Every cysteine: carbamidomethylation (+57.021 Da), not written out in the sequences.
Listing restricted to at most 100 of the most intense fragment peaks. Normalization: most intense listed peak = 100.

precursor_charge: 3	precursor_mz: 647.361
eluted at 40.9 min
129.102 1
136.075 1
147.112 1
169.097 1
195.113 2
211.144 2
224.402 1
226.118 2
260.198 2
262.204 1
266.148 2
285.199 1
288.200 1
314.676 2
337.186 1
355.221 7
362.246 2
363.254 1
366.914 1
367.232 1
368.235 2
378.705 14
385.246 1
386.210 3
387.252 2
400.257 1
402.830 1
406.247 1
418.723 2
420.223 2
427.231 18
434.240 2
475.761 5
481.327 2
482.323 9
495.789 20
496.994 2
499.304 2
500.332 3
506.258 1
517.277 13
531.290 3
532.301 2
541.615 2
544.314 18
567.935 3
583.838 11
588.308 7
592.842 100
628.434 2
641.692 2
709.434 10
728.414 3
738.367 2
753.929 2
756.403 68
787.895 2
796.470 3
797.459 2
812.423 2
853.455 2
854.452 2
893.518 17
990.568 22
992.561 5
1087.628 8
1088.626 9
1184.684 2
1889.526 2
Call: APAPPPPQPPPPSPLIPNR - strong
Mods: none | Molecular formula: C91H142N24O23 | Calculated monoisotopic mass: 1939.0680 Da | Share of listed intensity explained: 74% | Species: Homo sapiens | Observed mass: 1939.061 Da | Residues whose order the peaks leave open: A1-P2, A3-P4, P7-Q8, P14-L15, P17-R19
Annotation: 592.84 y11^2+, 756.40 b8, 990.57 y9, 495.79 y9^2+, 544.31 y10^2+, 893.52 y8, 517.28 PPPPQ internal, 583.84 y11-18^2+, 709.43 y6, 1088.63 y10 iso1, 1087.63 y10, 355.22 y6^2+, 386.21 y3, 531.29 b6, 796.47 y7, 1184.68 y11, 434.24 b5, 195.11 PP internal, 266.15 PAP internal, 211.14 PL internal, 853.46 b9, 420.22 PPPQ internal, 226.12 PQ internal, 499.30 y4, 641.69 parent-17^3+, 753.93 y14^2+, 406.25 a5, 169.10 b2, 337.19 b4

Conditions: The biological source of the sample is Homo sapiens. The protease used was trypsin. The method of fragmentation was HCD.